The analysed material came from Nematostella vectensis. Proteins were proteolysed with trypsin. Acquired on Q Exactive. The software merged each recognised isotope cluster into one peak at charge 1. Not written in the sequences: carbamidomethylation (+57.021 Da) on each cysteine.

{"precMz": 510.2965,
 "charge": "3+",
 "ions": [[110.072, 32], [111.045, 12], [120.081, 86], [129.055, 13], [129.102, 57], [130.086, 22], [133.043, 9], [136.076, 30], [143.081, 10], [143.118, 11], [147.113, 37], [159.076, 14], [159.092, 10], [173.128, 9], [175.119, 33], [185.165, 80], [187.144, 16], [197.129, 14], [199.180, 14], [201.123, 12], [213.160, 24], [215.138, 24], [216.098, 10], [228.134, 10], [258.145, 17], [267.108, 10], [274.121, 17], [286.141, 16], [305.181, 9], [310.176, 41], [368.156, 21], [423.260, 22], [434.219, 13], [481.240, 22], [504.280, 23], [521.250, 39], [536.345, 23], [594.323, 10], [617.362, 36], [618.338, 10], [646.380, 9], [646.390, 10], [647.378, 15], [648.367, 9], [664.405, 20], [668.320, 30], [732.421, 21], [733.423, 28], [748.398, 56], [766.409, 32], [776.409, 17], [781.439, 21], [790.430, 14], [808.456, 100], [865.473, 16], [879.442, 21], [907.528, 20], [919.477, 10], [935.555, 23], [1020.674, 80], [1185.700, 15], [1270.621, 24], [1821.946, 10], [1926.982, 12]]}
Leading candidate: LTEHITAVQIIYK - 99%
Elemental formula: C71H117N17O20 | Matched intensity: 36% | Cleavages seen: 10 of 12 | Taxon: Nematostella vectensis | Residues the ladder does not order: L1-T2, T6-A7
Identified fragments:
147.113 y1
310.176 y2
423.260 y3
536.345 y4
664.405 y5
935.555 y8
1185.700 y10
215.138 b2
481.240 b4
594.323 b5
766.409 b7
865.473 b8
129.102 y1-H2O
130.086 y1-NH3
647.378 y5-NH3
197.129 b2-H2O
748.398 b7-H2O
187.144 a2
368.156 int(TEH)
110.072 immonium H
136.076 immonium Y